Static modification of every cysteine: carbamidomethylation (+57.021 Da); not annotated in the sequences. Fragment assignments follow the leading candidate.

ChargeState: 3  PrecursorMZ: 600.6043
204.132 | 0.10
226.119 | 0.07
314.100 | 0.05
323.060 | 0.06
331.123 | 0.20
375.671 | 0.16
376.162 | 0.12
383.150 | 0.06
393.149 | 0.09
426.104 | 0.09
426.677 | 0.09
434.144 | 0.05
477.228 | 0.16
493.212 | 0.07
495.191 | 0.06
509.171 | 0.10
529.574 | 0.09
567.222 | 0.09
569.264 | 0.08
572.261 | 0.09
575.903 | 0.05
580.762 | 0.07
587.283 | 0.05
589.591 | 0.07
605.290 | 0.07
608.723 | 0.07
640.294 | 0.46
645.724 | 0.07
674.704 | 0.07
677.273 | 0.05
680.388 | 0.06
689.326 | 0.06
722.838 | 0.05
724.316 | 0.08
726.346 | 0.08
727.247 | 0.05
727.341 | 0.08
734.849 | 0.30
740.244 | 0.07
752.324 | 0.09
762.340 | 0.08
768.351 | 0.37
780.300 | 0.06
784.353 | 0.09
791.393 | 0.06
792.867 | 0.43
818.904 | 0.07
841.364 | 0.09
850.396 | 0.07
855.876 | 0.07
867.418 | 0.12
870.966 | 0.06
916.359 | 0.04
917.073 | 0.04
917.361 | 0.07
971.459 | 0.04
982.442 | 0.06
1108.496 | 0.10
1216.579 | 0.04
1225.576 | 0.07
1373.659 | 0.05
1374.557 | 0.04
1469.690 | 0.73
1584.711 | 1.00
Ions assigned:
mz,ion
204.13,y2 +GK
477.23,y5 +DSA
640.29,y6 +Y
768.35,y7 +Q
867.42,y8 +V
982.44,y9 +N[+0.9840]
1225.58,y11 +DK
1469.69,y13 +PF
1584.71,y14 +D
792.87,y14 2+
331.12,b3 +TND
580.76,b10 2+
375.67,y7-H2O 2+
376.16,y7-NH3 2+
850.40,y8-NH3
726.35,y13-H2O 2+
784.35,y14-NH3 2+
841.36,y15-NH3 2+
314.10,b3-NH3
916.36,b8-NH3
Ranking:
1. TNDPFDKN[+0.9840]VQYDSAGK (confidence 98%)
Mass error: -5.5 ppm; Matched intensity: 58%; Bonds covered: 9 of 15; Protein: Outer membrane receptor for ferrienterochelin and colicins (SAMN05444388_108106, A0A1M5RDD6)

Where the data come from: The sample under study is from Flavobacterium johnsoniae. Sample conditions: medium: CYE medium. Peptides were generated by digestion with trypsin. These spectra were measured on timsTOF Pro.